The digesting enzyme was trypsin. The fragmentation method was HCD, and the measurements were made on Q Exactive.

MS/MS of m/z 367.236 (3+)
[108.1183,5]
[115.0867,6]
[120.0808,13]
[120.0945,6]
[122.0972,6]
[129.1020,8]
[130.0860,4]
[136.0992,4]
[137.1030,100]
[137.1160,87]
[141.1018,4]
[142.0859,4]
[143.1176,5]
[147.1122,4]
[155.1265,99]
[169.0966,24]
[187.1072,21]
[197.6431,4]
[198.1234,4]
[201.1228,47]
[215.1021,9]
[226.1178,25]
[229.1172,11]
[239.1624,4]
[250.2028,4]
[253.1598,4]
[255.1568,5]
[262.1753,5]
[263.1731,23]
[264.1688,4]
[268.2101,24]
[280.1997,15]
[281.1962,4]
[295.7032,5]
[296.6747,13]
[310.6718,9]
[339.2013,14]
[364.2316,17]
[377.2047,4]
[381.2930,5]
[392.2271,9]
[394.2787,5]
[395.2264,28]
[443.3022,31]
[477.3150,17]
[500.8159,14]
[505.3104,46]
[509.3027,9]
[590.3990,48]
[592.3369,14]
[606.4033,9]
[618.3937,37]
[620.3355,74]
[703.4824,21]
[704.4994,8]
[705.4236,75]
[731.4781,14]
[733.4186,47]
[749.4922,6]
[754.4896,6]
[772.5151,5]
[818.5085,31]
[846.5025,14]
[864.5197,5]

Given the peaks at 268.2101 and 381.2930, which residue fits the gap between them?
Measured gap 113.0829 versus residue mass 113.0841: a match to leucine or isoleucine (L/I).

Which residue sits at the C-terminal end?
That is lysine (K).

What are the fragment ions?
y1-18 at 137.1160, y1 at 155.1265, a2 at 187.1072, b2 at 215.1021, y2 at 268.2101, y3 at 381.2930, y7^2+ at 443.3022, y8^2+ at 500.8159, y5 at 606.4033, y6 at 772.5151

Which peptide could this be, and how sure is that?
VDIR[Label:13C(6)15N(4)]PQLLK[Label:13C(6)15N(2)]
Match confidence: 0.99